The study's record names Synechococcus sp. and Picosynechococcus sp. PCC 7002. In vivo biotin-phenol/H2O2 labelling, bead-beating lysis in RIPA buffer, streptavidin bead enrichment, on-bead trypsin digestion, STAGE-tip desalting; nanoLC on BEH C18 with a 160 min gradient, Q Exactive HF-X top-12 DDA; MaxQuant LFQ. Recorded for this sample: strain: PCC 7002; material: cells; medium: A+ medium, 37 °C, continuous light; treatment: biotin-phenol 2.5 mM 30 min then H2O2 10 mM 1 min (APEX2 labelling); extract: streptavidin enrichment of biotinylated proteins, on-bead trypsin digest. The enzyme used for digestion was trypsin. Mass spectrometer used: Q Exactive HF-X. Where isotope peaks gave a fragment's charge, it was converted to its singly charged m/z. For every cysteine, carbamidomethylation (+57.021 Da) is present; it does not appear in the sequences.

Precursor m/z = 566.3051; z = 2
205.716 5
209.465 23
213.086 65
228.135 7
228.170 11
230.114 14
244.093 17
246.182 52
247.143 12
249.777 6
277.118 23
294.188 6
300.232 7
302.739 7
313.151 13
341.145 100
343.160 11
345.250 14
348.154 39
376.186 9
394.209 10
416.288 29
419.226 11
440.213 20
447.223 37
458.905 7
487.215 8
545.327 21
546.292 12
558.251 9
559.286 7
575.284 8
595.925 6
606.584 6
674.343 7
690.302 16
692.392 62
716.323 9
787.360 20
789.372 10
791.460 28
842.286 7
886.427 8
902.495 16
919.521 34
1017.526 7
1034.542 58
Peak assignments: 213.086: b2, 228.135: int. QV, 228.170: y2-H2O, 244.093: int. DQ, 246.182: y2, 247.143: int. VF, 277.118: int. FE, 313.151: a3, 341.145: b3, 343.160: int. DQV, 345.250: y3, 348.154: int. FEA, 376.186: int. VFE, 416.288: y4, 440.213: b4, 447.223: int. VFEA, 545.327: y5, 692.392: y6, 716.323: b6, 787.360: b7, 791.460: y7, 886.427: b8, 902.495: y8-NH3, 919.521: y8, 1017.526: y9-NH3, 1034.542: y9
Candidate: PDQVFEAVVK (confidence 99%)
PTMs: none; Precursor error: -1.3 ppm; Explained intensity: 79%; Bonds covered: 8 of 9; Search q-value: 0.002; Protein match: Cytochrome f (petA, P26293); Position in protein: 82-91; Specificity: one end was not made by the enzyme; Order taken from the database: V9-K10